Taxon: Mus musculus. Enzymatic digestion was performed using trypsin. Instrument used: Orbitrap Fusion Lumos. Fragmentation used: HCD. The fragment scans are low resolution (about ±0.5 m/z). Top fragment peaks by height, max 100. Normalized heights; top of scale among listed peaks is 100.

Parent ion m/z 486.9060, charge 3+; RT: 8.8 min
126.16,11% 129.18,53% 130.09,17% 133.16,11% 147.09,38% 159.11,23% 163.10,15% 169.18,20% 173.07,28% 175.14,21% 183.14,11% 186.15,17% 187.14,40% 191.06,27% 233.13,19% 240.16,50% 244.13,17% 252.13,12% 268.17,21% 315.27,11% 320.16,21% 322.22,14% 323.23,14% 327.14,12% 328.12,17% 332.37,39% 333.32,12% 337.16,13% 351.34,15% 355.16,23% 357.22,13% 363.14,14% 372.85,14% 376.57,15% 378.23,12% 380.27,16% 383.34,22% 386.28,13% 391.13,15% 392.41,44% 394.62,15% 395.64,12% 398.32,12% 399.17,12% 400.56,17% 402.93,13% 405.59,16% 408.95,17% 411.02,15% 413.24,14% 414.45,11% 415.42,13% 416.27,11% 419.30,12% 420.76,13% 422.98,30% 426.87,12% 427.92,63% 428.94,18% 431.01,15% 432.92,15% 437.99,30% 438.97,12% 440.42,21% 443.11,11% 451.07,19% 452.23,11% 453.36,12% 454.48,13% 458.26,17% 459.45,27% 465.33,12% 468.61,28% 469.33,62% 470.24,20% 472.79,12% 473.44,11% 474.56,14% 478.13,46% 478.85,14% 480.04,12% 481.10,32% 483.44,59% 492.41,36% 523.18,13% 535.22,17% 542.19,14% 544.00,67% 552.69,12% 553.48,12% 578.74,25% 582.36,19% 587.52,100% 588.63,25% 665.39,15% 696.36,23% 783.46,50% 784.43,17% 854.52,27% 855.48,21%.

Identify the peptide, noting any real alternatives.
  EGVSCEASNIHGKK [0.99]

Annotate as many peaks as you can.
147.09 y1, 332.37 y3, 469.33 y4, 582.36 y5, 696.36 y6, 783.46 y7, 392.41 y7²⁺, 854.52 y8, 427.92 y8²⁺, 492.41 y9²⁺, 544.00 y10²⁺, 587.52 y11²⁺, 665.39 y13²⁺, 187.14 b2, 129.18 y1-H2O, 315.27 y3-NH3, 268.17 b3-H2O, 355.16 b4-H2O, 159.11 a2, 481.10 p-H2O³⁺, 470.24 y4 M+1, 784.43 y7 M+1

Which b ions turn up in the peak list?
b2.